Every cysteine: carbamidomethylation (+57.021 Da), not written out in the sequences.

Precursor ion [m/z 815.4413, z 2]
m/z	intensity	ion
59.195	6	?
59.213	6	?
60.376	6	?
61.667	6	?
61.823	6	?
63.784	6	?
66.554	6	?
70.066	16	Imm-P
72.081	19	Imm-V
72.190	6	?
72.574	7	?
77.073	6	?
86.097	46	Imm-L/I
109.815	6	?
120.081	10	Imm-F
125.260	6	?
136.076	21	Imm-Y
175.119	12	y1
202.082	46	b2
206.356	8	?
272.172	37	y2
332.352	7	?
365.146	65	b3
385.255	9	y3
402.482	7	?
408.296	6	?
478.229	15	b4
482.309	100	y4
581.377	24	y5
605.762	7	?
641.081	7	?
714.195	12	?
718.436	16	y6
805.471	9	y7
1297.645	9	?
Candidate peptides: {"SNYLSFLSHVPIPR": "99%"}
Modifications: none; Calculated mass: 1628.8675 Da; Share of listed intensity explained: 77%; Taxon: Cryptococcus neoformans; Precursor neutral mass: 1628.868 Da; Order not fixed by the main ion series: S1-N2, S5-L7

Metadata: The sample analysed here came from Cryptococcus neoformans VNI. The sample: strain: clinical isolate 2807 (VNI); material: cytoplasmic protein extract of yeast cells; medium: minimal medium. Digestion protease: trypsin. The instrument used was Q Exactive HF.